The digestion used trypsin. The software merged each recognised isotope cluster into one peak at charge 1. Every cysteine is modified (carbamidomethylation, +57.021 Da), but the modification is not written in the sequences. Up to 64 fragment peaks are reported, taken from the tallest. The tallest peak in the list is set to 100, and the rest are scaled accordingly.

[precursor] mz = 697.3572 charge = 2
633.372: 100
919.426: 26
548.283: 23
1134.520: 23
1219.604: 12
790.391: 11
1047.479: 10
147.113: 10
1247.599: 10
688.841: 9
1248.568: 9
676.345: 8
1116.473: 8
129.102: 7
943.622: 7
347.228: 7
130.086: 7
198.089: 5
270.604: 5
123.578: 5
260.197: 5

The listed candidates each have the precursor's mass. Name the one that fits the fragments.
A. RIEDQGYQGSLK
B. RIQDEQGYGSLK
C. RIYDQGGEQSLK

Answer: C, RIYDQGGEQSLK. Matches among the b and y ions: 6 for A, 6 for B and 10 for C.

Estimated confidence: high
Fragment assignments: [(919.43, "b8+"), (548.28, "b4+"), (1134.52, "b10+"), (1219.60, "y11-H2O+"), (790.39, "b7+"), (1047.48, "b9+"), (147.11, "y1+"), (1247.60, "b11+"), (688.84, "parent-NH3++"), (676.35, "b5+"), (129.10, "y1-H2O+"), (347.23, "y3+"), (130.09, "y1-NH3+"), (260.20, "y2+")]